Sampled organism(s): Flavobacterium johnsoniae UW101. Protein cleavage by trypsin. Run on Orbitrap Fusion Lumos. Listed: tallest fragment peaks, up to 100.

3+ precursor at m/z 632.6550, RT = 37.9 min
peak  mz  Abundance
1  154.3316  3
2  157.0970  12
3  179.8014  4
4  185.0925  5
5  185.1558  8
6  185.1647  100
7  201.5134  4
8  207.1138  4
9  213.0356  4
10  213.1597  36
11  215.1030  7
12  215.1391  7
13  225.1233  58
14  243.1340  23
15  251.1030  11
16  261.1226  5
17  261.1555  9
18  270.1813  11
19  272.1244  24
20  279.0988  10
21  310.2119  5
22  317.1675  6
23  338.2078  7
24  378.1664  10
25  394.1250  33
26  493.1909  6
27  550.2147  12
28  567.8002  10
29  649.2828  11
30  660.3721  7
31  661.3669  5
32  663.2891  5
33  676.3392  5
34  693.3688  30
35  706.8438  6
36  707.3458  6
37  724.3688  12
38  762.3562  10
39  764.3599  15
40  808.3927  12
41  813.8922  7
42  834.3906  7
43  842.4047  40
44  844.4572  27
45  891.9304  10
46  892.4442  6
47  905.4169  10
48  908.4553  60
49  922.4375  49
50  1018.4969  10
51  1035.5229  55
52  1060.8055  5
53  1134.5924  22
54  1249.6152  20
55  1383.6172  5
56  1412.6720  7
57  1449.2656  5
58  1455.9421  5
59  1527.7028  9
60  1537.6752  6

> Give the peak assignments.
157.0970 int VG, 185.1647 a2, 213.1597 b2, 215.1030 int VD, 251.1030 int DY-CO, 261.1555 y2, 270.1813 b3, 272.1244 int GVD, 279.0988 int DY, 378.1664 int VDY, 394.1250 int DYD, 493.1909 int VDYD, 567.8002 y9^2, 676.3392 y5-NH3, 693.3688 y5, 706.8438 y11^2, 707.3458 y11^2 13C, 764.3599 y12^2, 808.3927 y6, 813.8922 y13^2, 842.4047 y14^2, 891.9304 y15^2, 905.4169 y7-NH3, 922.4375 y7, 1018.4969 y8-NH3, 1035.5229 y8, 1134.5924 y9, 1249.6152 y10, 1412.6720 y11, 1527.7028 y12

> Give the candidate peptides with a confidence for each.
LVGVDYDVINDFRENK, confident